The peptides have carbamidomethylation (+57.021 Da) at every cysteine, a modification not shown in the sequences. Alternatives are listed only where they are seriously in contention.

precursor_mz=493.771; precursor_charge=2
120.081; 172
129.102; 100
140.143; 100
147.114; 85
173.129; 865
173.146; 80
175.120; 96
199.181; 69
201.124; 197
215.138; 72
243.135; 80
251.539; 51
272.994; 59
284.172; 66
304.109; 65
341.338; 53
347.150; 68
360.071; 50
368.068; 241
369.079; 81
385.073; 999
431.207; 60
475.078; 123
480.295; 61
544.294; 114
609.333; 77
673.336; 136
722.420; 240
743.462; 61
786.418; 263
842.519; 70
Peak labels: 147.114 y1, 284.172 y2, 431.207 y3, 544.294 y4, 673.336 y5, 786.418 y6, 201.124 b2, 129.102 y1-18, 480.295 y4-64, 609.333 y5-64, 722.420 y6-64, 173.129 a2
Assignment: SILEIM(+15.99)HK
Chance of being right: 99%
Also possible: nothing close
Calculated monoisotopic mass: 985.5267 Da
Share of listed intensity explained: 47%
Bond coverage: 6 of 7
Residues whose order the peaks leave open: S1-I2

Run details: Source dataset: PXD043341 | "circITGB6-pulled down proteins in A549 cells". Taxon: Homo sapiens. Recorded for this sample: strain: A549; material: cell lysate pull-down eluate. Proteins were proteolysed with trypsin. Peptides were fragmented with HCD and the spectra were recorded on Q Exactive.